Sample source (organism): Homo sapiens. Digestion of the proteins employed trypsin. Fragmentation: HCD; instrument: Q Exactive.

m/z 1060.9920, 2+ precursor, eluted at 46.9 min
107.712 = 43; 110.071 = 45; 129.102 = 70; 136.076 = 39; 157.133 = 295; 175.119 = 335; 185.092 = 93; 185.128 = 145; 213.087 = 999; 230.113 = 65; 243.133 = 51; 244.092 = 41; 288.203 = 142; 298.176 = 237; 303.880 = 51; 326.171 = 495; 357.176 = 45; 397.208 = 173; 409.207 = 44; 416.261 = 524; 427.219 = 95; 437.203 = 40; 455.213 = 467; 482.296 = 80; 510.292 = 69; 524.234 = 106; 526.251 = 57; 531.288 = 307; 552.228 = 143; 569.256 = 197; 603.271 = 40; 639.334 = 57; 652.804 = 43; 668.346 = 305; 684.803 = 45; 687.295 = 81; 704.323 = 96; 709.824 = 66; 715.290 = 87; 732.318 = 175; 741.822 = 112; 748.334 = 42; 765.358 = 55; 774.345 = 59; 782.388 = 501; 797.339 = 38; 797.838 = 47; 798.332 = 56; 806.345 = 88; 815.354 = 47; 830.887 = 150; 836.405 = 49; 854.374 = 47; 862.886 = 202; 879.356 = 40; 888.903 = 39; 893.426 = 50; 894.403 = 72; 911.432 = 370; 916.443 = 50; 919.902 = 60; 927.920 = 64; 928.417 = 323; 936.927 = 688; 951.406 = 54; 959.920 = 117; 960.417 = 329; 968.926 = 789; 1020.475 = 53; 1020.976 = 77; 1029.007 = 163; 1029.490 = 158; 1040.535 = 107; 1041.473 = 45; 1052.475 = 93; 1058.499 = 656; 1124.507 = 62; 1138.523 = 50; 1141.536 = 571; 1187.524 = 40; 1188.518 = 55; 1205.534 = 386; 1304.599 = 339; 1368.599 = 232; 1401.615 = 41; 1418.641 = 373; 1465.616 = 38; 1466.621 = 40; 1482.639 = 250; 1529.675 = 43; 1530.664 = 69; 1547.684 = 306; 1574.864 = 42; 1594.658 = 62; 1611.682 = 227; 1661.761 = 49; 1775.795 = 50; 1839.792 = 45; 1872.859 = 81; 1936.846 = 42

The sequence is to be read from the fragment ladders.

The neutral mass of the precursor (m/z 1060.9920, 2+) is 2119.969 Da.

y ladder (C-terminus first), start = water + proton (19.018):
y1 175.119: +156.101 = R
y2 288.203: +113.084 = L/I
y3 416.261: +128.058 = Q
y4 531.288: +115.027 = D
y5 668.346: +137.058 = H
y6 782.388: +114.042 = N
y7 911.432: +129.044 = E
y8 1058.499: +147.067 = F
y9 1205.534: +147.035 = M(+15.99)
y10 1368.599: +163.065 = Y
y11 1482.639: +114.040 = N
y12 1611.682: +129.043 = E
y14 1839.792: +228.110 = a gap, perhaps D + L/I, or E + V, or M + P
y15 1936.846: +97.054 = P
From the last y ion to the intact peptide (MH+): 184.13 = a gap, perhaps A + L/I

b series (read from the N-terminus; start 1.007, a proton):
b2 185.128: +184.121 = a gap, perhaps A + L/I
b4 397.208: +212.080 = a gap, perhaps D + P
b5 510.292: +113.084 = L/I
b6 639.334: +129.042 = E
b8 916.443: +277.109 = a gap, perhaps N + Y

b 397.208 plus y 1839.792 differs from the neutral mass plus two protons by 115.02 = D

Result: {184.121}PDLENYM[Oxidation]FENHDQLR, incomplete where a mass is shown. Any L could be I.

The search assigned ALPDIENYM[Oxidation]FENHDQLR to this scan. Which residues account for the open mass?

184.121 = AL (calculated 184.121)
Whole peptide: calculated 2119.963 Da, measured 2119.969.

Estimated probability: 99%
Marked peaks:
* 110.071 = H immonium
* 136.076 = Y immonium
* 157.133 = a2
* 175.119 = y1
* 185.092 = internal-PD-CO
* 185.128 = b2
* 213.087 = internal-PD
* 243.133 = internal-IE
* 244.092 = internal-EN
* 288.203 = y2
* 326.171 = internal-LPD
* 357.176 = internal-IEN
* 397.208 = b4
* 416.261 = y3
* 455.213 = internal-PDIE
* 482.296 = a5
* 510.292 = b5
* 531.288 = y4
* 569.256 = internal-PDIEN
* 603.271 = y9++
* 639.334 = b6
* 652.804 = y10-CH4SO++
* 668.346 = y5
* 684.803 = y10++
* 709.824 = y11-CH4SO++
* 732.318 = internal-PDIENY
* 741.822 = y11++
* 765.358 = y6-NH3
* 774.345 = y12-CH4SO++
* 782.388 = y6
* 797.339 = y12-H2O++
* 797.838 = y12-NH3++
* 806.345 = y12++
* 830.887 = y13-CH4SO++
* 854.374 = y13-NH3++
* 862.886 = y13++
* 893.426 = y7-H2O
* 894.403 = y7-NH3
* 911.432 = y7
* 916.443 = b8
* 936.927 = y15-CH4SO++
* 959.920 = y15-H2O++
* 960.417 = y15-NH3++
* 968.926 = y15++
* 1041.473 = y8-NH3
* 1052.475 = p-NH3++
* 1058.499 = y8
* 1141.536 = y9-CH4SO
* 1187.524 = y9-H2O
* 1188.518 = y9-NH3
* 1205.534 = y9
* 1304.599 = y10-CH4SO
* 1368.599 = y10
* 1418.641 = y11-CH4SO
* 1465.616 = y11-NH3
* 1466.621 = y11-NH3 isotope
* 1482.639 = y11
* 1547.684 = y12-CH4SO
* 1594.658 = y12-NH3
* 1611.682 = y12
* 1775.795 = y14-CH4SO
* 1839.792 = y14
* 1872.859 = y15-CH4SO
* 1936.846 = y15